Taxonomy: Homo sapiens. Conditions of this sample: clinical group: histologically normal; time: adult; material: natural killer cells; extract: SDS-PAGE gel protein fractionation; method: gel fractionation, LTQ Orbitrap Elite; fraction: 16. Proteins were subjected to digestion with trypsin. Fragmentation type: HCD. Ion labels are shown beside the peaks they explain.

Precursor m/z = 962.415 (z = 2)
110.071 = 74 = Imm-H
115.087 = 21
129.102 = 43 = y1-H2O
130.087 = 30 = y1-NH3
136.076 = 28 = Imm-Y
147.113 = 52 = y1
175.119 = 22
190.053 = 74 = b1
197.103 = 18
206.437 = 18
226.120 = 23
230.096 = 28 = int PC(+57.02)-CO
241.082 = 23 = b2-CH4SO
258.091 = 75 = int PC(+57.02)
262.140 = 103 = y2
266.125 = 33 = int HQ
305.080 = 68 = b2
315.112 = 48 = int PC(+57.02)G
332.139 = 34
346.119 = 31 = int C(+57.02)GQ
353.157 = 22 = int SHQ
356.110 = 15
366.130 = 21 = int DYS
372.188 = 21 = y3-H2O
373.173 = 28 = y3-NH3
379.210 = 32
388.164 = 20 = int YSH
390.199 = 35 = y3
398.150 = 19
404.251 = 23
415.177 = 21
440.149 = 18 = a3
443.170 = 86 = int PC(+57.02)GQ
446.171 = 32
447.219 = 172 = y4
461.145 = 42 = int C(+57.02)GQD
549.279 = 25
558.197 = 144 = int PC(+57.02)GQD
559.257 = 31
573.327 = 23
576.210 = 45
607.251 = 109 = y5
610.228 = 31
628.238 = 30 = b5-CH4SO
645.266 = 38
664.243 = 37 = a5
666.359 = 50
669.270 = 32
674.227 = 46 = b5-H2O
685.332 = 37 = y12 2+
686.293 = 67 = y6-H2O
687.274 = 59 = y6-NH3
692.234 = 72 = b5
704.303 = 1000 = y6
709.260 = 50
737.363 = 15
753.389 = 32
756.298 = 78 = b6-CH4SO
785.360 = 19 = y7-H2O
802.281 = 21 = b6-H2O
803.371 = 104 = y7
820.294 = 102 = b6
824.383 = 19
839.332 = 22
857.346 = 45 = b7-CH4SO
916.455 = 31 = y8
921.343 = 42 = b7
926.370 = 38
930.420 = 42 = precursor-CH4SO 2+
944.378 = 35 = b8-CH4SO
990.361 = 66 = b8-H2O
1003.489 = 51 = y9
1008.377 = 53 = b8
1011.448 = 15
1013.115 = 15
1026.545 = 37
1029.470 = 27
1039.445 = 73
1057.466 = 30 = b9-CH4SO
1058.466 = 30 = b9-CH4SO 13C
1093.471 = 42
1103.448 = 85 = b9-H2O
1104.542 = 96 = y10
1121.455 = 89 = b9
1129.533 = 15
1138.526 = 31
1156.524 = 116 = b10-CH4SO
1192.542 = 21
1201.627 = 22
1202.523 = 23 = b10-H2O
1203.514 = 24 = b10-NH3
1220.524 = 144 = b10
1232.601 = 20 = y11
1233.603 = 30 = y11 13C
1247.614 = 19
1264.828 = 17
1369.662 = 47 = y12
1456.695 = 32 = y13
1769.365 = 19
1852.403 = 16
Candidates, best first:
1. (+42.01)-M(+15.99)DYSHQTSLVPC(+57.02)GQDK, probability 99%
PTMs: acetylation on the N-terminus, oxidation on M1 and carbamidomethylation on C12; Calculated mass: 1922.8139 Da; Explained intensity: 79%; Bonds covered: 15 of 15; Protein match: Ras association domain-containing protein 2 (RASSF2, P50749); Taxon: Homo sapiens